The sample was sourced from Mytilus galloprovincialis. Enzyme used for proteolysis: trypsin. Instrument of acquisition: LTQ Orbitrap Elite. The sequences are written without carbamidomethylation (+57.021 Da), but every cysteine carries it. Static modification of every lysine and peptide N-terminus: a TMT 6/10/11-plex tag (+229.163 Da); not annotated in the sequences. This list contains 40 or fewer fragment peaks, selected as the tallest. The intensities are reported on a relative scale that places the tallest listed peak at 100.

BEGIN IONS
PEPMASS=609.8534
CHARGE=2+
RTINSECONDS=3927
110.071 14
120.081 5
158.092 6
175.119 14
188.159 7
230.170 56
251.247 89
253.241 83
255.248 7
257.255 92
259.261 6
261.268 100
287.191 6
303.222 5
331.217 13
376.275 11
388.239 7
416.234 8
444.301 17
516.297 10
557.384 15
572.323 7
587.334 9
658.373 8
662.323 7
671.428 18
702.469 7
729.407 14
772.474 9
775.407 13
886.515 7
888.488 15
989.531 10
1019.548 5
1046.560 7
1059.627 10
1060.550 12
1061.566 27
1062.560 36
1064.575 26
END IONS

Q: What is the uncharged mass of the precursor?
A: Result 1217.692 Da; calc: (m/z − 1.00728) × 2.

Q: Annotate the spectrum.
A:
mz,ion
175.119,y1+ +R
662.323,y6+
775.407,y7+ +L
888.488,y8+ +I
331.217,b1+ +T
444.301,b2+ +I
557.384,b3+ +L
671.428,b4+ +N
772.474,b5+ +T
886.515,b6+ +N
158.092,y1-NH3+
303.222,a1+
230.170,whole tag

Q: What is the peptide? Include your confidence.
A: TILNTNASR [very strong, 99%]

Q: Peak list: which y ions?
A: y1, y6, y7 and y8.

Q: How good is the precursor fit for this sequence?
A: Referenced to the computed m/z of 609.8538, the error is -0.7 ppm.

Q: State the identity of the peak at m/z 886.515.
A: Assignment for m/z 886.515: b6+, i.e. the first 6 residues (TILNTN), charge 1+.